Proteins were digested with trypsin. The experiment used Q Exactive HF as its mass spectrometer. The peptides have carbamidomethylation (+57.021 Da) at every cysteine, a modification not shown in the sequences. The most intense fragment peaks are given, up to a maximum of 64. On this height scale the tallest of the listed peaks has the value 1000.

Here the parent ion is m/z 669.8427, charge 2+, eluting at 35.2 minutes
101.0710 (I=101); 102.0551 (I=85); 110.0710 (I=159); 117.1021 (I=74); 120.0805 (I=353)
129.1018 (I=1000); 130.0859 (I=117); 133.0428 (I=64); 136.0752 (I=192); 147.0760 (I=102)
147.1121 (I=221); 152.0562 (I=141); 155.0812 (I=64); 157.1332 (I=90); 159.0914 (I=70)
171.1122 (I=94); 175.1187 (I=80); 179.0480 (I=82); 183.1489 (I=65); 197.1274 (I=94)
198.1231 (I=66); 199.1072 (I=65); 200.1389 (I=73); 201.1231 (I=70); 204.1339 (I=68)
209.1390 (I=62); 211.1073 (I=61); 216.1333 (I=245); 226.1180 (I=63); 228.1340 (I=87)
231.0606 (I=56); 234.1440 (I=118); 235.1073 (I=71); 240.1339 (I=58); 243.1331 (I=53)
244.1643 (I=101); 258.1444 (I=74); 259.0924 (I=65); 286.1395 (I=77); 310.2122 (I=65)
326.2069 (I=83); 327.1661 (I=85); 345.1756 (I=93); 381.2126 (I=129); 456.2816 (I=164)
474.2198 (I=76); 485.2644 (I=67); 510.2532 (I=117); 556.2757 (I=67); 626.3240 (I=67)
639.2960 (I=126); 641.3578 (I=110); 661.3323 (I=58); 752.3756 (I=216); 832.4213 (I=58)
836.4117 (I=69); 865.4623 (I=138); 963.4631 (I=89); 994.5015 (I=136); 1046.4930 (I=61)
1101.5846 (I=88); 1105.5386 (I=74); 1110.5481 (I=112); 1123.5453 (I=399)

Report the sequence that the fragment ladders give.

For the precursor at m/z 669.8427 in charge state 2+, the neutral mass is 1337.671 Da.

The y series is read from the C-terminus and starts from water plus a proton (19.018):
y1 147.1121: +128.0943 = K
y2 234.1440: +87.0319 = S
y3 381.2126: +147.0686 = F
y4 510.2532: +129.0406 = E
y5 639.2960: +129.0428 = E
y6 752.3756: +113.0796 = L/I
y7 865.4623: +113.0867 = L/I
y8 994.5015: +129.0392 = E
y9 1123.5453: +129.0438 = E
Remainder from the last y ion to MH+: 215.13 = tentatively K + S, order unknown

With a proton (1.007) as the starting point, the b ladder from the N-terminus reads:
b2 216.1333: +215.1260 = tentatively K + S, order unknown
b3 345.1756: +129.0423 = E
b4 474.2198: +129.0442 = E
b? 1105.5386: +631.3188 = an unread stretch
What remains between the final b ion and the whole peptide (MH+, less water)? 215.13 = tentatively K + S, order unknown

Reading, N- to C-terminus: (215.1260 Da)EELLEEFSK (unresolved stretches are given as masses). L stands for leucine or isoleucine, which have the same mass.

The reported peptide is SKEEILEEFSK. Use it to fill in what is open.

Gap 215.1260 -> SK (215.127)
Peptide mass: 1337.671 Da (calculated).

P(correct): 0.99
Marked peaks: 102.0551 (immonium E), 120.0805 (immonium F), 129.1018 (y1-H2O), 130.0859 (y1-NH3), 147.1121 (y1), 198.1231 (b2-H2O), 199.1072 (b2-NH3), 216.1333 (b2), 234.1440 (y2), 327.1661 (b3-H2O), 345.1756 (b3), 381.2126 (y3), 474.2198 (b4), 510.2532 (y4), 626.3240 (y10 2+), 639.2960 (y5), 661.3323 (p-NH3 2+), 752.3756 (y6), 865.4623 (y7), 994.5015 (y8), 1105.5386 (b9), 1123.5453 (y9)